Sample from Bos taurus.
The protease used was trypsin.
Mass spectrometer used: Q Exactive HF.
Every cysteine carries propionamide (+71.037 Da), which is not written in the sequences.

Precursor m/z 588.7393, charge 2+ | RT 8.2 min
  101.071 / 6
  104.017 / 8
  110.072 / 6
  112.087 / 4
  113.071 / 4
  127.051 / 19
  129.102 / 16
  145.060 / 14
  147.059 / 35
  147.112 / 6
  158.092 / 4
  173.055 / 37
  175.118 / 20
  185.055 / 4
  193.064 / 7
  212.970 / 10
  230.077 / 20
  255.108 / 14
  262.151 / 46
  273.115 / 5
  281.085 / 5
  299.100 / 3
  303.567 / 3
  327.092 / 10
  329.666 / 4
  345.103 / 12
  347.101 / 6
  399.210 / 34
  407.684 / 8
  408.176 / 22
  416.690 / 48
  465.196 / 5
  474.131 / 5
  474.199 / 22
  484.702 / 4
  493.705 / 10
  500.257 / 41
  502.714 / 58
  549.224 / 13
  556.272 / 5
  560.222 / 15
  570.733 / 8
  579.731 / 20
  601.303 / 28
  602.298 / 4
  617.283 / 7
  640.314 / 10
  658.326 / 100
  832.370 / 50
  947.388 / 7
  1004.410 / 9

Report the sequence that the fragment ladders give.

The 2+ precursor at m/z 588.7393 corresponds to a neutral mass of 1175.464 Da.

The y series goes from the C-terminus, and its starting value is water plus a proton (19.018):
y1 175.118: +156.100 = R
y2 262.151: +87.033 = S
y3 399.210: +137.059 = H
y4 500.257: +101.047 = T
y5 601.303: +101.046 = T
y6 658.326: +57.023 = G
y7 832.370: +174.044 = C(+71.04)
y8 947.388: +115.018 = D
y9 1004.410: +57.022 = G
The last y ion falls 172.06 short of MH+, which corresponds to a gap consistent with D + G

Reading from the N-terminal end, the b series starts at a proton (1.007):
b2 173.055: +172.048 = a gap consistent with D + G
b3 230.077: +57.022 = G
b4 345.103: +115.026 = D

Partial sequence: [172.048]GDCGTTHSR.

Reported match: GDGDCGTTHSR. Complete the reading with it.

172.048: GD, 172.048 by calculation
Whole peptide: calculated 1175.463 Da, measured 1175.464.

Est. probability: 99%
Peak annotations:
m/z 110.072: imm(H)
m/z 112.087: imm(R-NH3)
m/z 145.060: a(2)
m/z 158.092: y(1)-NH3
m/z 173.055: b(2)
m/z 175.118: y(1)
m/z 230.077: b(3)
m/z 262.151: y(2)
m/z 327.092: b(4)-H2O
m/z 329.666: y(6)^2+
m/z 345.103: b(4)
m/z 347.101: internal GDC
m/z 399.210: y(3)
m/z 407.684: y(7)-H2O^2+
m/z 408.176: y(7)-NH3^2+
m/z 416.690: y(7)^2+
m/z 465.196: y(8)-H2O^2+
m/z 474.199: y(8)^2+
m/z 493.705: y(9)-H2O^2+
m/z 500.257: y(4)
m/z 502.714: y(9)^2+
m/z 560.222: y(10)^2+
m/z 579.731: prec-H2O^2+
m/z 601.303: y(5)
m/z 640.314: y(6)-H2O
m/z 658.326: y(6)
m/z 832.370: y(7)
m/z 947.388: y(8)
m/z 1004.410: y(9)